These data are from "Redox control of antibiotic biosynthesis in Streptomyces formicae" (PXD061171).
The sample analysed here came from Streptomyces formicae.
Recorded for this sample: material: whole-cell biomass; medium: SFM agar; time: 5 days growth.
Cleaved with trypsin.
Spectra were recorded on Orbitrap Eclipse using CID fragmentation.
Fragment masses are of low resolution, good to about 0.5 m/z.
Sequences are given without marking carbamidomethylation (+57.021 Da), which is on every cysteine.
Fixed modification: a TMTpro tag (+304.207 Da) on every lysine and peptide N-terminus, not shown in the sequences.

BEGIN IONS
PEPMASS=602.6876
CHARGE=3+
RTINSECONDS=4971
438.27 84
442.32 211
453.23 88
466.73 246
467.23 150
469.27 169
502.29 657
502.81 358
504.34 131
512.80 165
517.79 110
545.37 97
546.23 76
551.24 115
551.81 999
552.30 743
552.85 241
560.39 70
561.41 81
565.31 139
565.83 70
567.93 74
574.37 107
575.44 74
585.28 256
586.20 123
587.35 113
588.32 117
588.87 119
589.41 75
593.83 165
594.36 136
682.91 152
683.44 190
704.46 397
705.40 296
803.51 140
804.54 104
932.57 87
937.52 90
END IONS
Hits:
1) LADTAVGAVVYPGIR (0.90)
Modified residues: only the fixed ones; Precursor mass error: +2.1 ppm; Share of listed intensity explained: 35%; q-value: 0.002; Organism: Streptomyces formicae; Observed mass: 1805.041 Da; Cleavage: one end was not made by the enzyme
Interpreted peaks:
442.32: y4
466.73: b7²⁺ or y9²⁺
502.29: b8²⁺
552.30: b9²⁺
588.32: y5-NH3
682.91: b11²⁺
704.46: y6
803.51: y7
932.57: b7